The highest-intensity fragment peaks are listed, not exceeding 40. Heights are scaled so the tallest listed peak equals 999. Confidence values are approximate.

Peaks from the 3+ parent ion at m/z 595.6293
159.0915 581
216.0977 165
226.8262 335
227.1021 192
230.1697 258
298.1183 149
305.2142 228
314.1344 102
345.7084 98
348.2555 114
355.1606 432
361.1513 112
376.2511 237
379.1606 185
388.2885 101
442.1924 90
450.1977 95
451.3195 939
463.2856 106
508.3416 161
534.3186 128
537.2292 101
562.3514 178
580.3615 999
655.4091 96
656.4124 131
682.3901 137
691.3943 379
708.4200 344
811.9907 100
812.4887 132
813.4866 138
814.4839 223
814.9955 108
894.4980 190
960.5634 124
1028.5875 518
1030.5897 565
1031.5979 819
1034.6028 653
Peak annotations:
451.3195	y1
580.3615	y2
708.4200	y3
894.4980	y4
216.0977	b2
379.1606	b3
450.1977	b4
537.2292	b5
562.3514	y2-H2O
691.3943	y3-NH3
345.7084	y3-H2O++
361.1513	b3-H2O
227.1021	PE internal
314.1344	SPE internal
355.1606	PEQ internal
442.1924	SPEQ internal
159.0915	imm W
305.2142	tag ion
Top candidate: NTYASPEQWQEK[+304.2071], 99%
Modifications: a TMTpro tag on K12
Monoisotopic mass: 1783.8702 Da
Explained intensity: 50%
Backbone bonds with an ion: 8 of 11
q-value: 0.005
Neutral mass: 1783.866 Da
Residues the ladder does not order: N1-T2, P6-Q8

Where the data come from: Protein cleavage by trypsin. The instrument was Orbitrap Fusion Lumos.